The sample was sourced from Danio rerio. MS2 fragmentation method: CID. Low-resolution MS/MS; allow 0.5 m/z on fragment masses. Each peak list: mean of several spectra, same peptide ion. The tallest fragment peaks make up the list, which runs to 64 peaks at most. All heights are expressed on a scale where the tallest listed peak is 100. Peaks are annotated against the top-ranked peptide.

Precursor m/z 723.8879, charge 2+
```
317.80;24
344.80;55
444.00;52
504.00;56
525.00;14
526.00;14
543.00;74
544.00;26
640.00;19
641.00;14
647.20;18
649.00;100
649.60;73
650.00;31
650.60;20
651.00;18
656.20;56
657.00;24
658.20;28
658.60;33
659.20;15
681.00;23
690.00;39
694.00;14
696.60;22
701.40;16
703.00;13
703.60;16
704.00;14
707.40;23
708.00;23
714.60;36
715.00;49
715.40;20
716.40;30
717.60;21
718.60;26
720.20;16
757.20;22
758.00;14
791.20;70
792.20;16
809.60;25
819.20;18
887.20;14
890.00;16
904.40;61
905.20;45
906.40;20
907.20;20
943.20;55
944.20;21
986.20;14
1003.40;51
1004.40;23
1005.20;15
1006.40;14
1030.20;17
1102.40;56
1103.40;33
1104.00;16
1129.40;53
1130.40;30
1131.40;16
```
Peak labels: 317.80 y3 +SVI; 504.00 y5 +SV; 690.00 y7 +GE; 791.20 y8 +T; 904.40 y9 +L; 543.00 b5; 656.20 b6 +L; 757.20 b7 +T; 943.20 b9 +GE; 1030.20 b10 +S; 1129.40 b11 +V; 525.00 b5-H2O; 526.00 b5-NH3; 715.00 parent-H2O²⁺; 544.00 b5 13C; 792.20 y8 13C; 944.20 b9 13C; 1130.40 b11 13C
Call: VDQSILTGESVSVI
Match confidence: fairly confident
Mods: none | Molecular formula: C62H107N15O24 | Bonds covered: 6 of 13 | Order not shown by the fragments: V1-I5, G8-E9, S12-I14